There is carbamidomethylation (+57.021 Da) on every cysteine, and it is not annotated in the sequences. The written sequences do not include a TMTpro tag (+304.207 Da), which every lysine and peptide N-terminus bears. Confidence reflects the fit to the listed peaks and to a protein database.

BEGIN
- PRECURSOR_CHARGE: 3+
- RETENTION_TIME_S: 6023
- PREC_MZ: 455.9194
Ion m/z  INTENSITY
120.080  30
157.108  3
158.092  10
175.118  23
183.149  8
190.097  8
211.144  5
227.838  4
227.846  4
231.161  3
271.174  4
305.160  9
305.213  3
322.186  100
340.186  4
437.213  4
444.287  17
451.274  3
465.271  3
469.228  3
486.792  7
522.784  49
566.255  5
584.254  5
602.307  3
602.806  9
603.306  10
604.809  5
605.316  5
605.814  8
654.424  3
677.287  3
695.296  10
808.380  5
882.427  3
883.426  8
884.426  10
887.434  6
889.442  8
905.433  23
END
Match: RPLEEDFR, almost certain
Modified residues: only the fixed ones; Formula: C54[13C]7H97N15[15N]2O18; Backbone bonds with an ion: 7 of 7; Protein match: RNA-binding protein 12B (RBM12B, Q8IXT5); Position in protein: 629-636; Organism: Homo sapiens; Measured neutral mass: 1364.736 Da
Assigned peaks: 175.118 (y1) | 322.186 (y2) | 437.213 (y3) | 566.255 (y4) | 695.296 (y5) | 808.380 (y6) | 905.433 (y7) | 231.161 (b1^2+) | 465.271 (b5^2+) | 522.784 (b6^2+) | 157.108 (y1-18) | 158.092 (y1-17) | 305.160 (y2-17) | 677.287 (y5-18) | 271.174 (b2-17^2+) | 654.424 (b3-17) | 183.149 (int PL-28) | 211.144 (int PL) | 340.186 (int PLE) | 469.228 (int PLEE) | 584.254 (int PLEED) | 120.080 (imm F) | 305.213 (tag ion)

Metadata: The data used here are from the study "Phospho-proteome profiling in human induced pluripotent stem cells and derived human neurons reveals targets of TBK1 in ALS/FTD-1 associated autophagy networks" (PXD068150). The sample was prepared from Homo sapiens. Recorded for this sample: method: TMTpro 18-plex, Orbitrap HCD MS2. Proteins were cut into peptides with trypsin. Fragmentation technique: HCD.